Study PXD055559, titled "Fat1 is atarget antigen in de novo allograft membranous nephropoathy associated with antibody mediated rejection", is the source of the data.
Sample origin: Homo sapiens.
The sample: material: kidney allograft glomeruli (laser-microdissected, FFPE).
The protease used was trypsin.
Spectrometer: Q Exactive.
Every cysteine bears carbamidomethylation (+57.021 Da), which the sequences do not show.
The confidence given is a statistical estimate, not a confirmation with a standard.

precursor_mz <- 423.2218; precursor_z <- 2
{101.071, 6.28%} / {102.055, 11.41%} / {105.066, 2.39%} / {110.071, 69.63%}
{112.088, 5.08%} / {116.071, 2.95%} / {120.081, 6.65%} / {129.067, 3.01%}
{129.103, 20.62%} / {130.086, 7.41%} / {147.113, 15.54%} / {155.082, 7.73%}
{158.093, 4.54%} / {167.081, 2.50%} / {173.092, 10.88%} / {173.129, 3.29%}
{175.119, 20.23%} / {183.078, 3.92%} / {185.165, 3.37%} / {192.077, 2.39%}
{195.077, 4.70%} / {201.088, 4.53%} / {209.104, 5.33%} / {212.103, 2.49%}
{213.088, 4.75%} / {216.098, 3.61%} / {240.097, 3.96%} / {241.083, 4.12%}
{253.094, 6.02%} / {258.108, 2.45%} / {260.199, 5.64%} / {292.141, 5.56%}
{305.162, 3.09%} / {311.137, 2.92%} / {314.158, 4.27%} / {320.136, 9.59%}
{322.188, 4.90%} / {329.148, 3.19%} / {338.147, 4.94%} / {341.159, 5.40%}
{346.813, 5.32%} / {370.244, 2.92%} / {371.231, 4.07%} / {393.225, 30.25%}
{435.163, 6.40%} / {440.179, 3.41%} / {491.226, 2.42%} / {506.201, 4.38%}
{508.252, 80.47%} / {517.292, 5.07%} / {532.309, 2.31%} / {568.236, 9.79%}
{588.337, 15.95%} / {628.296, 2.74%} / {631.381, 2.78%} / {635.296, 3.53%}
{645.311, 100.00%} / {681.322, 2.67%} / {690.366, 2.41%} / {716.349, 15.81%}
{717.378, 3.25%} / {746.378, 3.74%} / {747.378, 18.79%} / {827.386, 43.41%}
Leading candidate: QEAEQLK, 85%
Modified residues: none
Calculated monoisotopic mass: 844.4290 Da
Mass error: +0.0 ppm
Matched intensity: 19%
Cleavages seen: 5 of 6
Measured neutral mass: 844.429 Da
Order taken from the database: E4-Q5
Marked peaks:
m/z 101.071: a1
m/z 102.055: imm. E
m/z 129.103: y1-H2O
m/z 130.086: y1-NH3
m/z 147.113: y1
m/z 240.097: b2-H2O
m/z 241.083: b2-NH3
m/z 258.108: b2
m/z 260.199: y2
m/z 311.137: b3-H2O
m/z 329.148: b3
m/z 370.244: y3-H2O
m/z 371.231: y3-NH3
m/z 440.179: b4-H2O
m/z 517.292: y4
m/z 568.236: b5-H2O
m/z 588.337: y5
m/z 681.322: b6-H2O
m/z 717.378: y6